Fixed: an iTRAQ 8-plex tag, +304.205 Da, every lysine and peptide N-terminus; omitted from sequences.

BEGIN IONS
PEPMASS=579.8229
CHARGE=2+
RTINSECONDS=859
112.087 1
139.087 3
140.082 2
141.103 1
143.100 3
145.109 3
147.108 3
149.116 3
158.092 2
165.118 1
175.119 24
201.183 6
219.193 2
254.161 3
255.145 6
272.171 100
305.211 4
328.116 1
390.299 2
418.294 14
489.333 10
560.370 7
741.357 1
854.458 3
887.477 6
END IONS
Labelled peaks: immonium R-NH3 = 112.087, y1-NH3 = 158.092, y1 = 175.119, y2-H2O = 254.161, y2-NH3 = 255.145, y2 = 272.171, cleaved tag = 305.211, internal PDD = 328.116, a1 = 390.299, b1 = 418.294, b2 = 489.333, b3 = 560.370, y7 = 741.357, b6 = 887.477
Candidate: IAAPDDPR [high]
PTMs: only the fixed ones
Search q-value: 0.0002
Protein: Alpha-1,4 glucan phosphorylase (A0A3Q1FTD3)
Organism: Acanthochromis polyacanthus

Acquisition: organism=Acanthochromis polyacanthus. The sample: material: whole brain; time: juvenile, 5 weeks old; extract: protein, tryptic peptides, SCX fractionated; mixed channels: control and elevated CO2 (short-term, long-term, inter-generational) for sensitive and tolerant parental phenotypes. Proteolytic enzyme: trypsin. Source instrument: Q Exactive HF.